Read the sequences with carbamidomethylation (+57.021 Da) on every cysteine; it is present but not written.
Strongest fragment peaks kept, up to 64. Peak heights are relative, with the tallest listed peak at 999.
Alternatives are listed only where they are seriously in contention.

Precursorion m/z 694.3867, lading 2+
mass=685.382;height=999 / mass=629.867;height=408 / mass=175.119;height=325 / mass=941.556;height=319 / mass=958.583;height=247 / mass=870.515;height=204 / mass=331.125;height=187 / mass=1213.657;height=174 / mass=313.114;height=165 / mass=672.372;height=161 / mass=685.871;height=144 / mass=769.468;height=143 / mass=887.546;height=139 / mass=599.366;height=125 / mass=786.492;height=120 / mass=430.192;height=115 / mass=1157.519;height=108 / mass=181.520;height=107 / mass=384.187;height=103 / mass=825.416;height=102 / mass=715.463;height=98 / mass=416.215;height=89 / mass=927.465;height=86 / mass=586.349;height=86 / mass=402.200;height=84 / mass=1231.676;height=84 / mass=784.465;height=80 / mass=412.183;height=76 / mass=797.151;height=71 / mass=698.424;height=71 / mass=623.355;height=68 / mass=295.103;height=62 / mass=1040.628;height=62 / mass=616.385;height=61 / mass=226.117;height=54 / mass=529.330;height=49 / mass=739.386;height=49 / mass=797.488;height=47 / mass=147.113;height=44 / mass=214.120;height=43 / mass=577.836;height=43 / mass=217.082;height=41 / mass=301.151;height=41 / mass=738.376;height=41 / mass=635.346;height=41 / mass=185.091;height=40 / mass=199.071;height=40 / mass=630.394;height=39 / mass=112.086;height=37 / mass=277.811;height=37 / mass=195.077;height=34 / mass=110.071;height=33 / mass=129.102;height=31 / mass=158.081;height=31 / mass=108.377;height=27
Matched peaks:
y1 +R: 175.12
y5: 616.39
y6 +V: 715.46
y7 +A: 786.49
y8 +T: 887.55
y9 +A: 958.58
y10++ +V: 529.33
y11++ +N: 586.35
y12++ +S: 629.87
b2 +ES: 217.08
b3 +N: 331.13
b4 +V: 430.19
b12: 1213.66
y5-NH3: 599.37
y6-NH3: 698.42
y7-NH3: 769.47
y8-NH3: 870.52
y9-NH3: 941.56
y10-NH3: 1040.63
y11-NH3++: 577.84
b2-H2O: 199.07
b3-H2O: 313.11
b4-H2O: 412.18
a4: 402.20
precursor-H2O++: 685.38
precursor-NH3++: 685.87
int(NV): 214.12
int(SNV): 301.15
immonium R-NH3: 112.09
Assignment: ESNVATAVTALRR
Chance of being right: 99%
Formula: C57H102N20O20
Precursor mass error: +0.7 ppm
Intensity explained: 74%
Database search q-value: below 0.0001
Neutral mass: 1386.759 Da
Stretches of unproven order: T9-R12

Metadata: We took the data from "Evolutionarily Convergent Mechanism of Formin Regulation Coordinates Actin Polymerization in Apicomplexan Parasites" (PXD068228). Sample origin: Toxoplasma gondii ME49. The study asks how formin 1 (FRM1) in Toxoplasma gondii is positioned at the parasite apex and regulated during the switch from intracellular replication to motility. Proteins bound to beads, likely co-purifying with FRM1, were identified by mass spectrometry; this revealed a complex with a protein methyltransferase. Sample conditions: strain: ME49; extract: in-gel tryptic digest. Enzyme used for proteolysis: trypsin. The mass spectrometer was Orbitrap Eclipse.